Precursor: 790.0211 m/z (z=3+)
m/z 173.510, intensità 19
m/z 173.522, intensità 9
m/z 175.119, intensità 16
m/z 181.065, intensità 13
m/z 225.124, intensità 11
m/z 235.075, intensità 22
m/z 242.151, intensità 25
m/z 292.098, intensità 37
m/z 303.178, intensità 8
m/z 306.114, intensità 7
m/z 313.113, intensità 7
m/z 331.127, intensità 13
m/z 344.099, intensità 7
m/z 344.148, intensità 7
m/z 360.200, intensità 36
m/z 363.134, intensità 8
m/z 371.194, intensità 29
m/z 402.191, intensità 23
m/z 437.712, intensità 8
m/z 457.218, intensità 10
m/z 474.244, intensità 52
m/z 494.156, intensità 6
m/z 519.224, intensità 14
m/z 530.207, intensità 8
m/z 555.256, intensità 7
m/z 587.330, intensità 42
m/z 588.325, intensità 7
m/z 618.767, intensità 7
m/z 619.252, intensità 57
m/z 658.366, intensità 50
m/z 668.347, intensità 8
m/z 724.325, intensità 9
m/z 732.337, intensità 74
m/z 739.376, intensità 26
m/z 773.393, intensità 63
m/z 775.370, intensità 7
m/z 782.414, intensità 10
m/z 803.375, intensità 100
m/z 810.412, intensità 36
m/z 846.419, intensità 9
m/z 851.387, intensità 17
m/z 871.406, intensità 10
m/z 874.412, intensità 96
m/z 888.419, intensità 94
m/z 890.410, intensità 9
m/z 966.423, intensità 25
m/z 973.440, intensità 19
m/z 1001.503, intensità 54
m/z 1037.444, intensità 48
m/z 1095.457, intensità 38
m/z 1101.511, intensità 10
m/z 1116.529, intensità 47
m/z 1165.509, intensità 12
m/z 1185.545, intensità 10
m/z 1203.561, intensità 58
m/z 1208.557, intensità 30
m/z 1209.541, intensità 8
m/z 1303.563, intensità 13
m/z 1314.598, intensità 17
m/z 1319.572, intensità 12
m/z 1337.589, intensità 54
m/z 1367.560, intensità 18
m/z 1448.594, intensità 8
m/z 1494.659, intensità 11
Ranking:
- RM[+15.9949]EADIAAM[+31.9898]QSDLDDALNGQR (fairly high)
Mods: oxidation on M2 and dioxidation on M9 | Chemical formula: C92H154N30O39S2 | Theoretical neutral mass: 2367.0431 Da | Precursor mass error: -0.7 ppm | Share of listed intensity explained: 78% | Backbone bonds with an ion: 16 of 20 | Observed mass: 2367.041 Da
Fragment assignments: y1 at 175.12, internal-AM[+31.9898] at 235.08, internal-M[+31.9898]Q at 292.10, y2 at 303.18, internal-AAM[+31.9898] at 306.11, internal-QSD-H2O at 313.11, internal-QSD at 331.13, internal-DLD at 344.15, y3 at 360.20, internal-AM[+31.9898]Q at 363.13, internal-ADIA at 371.19, b7^2+ at 402.19, b8^2+ at 437.71, y4-NH3 at 457.22, y4 at 474.24, internal-M[+31.9898]QSD at 494.16, b9^2+ at 519.22, b5-CH4SO at 555.26, y5 at 587.33, b5 at 619.25, y6 at 658.37, b6 at 732.34, b7-CH4SO at 739.38, y7 at 773.39, b7 at 803.38, b8-CH4SO at 810.41, a8 at 846.42, b8 at 874.41, y8 at 888.42, b9-CH4SO at 973.44, y9 at 1001.50, b9 at 1037.44, b10-CH4SO at 1101.51, y10 at 1116.53, b10 at 1165.51, y11-H2O at 1185.55, y11 at 1203.56, b12-CH4SO at 1303.56, y12-NH3 at 1314.60, b12 at 1367.56, y13 at 1494.66

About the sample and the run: The sample material stems from Mytilus edulis. Digest: trypsin. Measured on Orbitrap Fusion.